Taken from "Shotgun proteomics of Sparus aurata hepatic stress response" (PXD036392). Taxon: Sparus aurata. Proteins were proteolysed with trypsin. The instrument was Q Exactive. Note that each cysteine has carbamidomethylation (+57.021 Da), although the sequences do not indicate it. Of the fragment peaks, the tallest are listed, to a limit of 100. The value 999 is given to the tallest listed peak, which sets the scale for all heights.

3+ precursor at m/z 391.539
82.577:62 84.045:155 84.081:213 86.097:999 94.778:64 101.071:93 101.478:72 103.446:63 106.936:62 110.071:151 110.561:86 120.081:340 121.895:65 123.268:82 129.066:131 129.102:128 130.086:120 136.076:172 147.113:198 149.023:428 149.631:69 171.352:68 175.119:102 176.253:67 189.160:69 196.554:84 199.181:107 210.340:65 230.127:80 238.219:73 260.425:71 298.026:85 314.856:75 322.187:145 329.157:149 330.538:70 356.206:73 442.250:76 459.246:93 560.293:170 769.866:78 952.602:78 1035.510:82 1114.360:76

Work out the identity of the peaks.
175.119 y1 +R
322.187 y2 +F
459.246 y3 +H
230.127 y3^2+
560.293 y4 +T
199.181 a2
84.045 immonium E-H2O
86.097 immonium L/I
101.071 immonium Q
110.071 immonium H
120.081 immonium F

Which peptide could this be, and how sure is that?
  LLEQETHFR | 90%

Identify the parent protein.
MICOS complex subunit MIC60 (IMMT, A0A671VUM2), residues 520 to 528.

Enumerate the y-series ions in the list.
y1, y2, y3 and y4.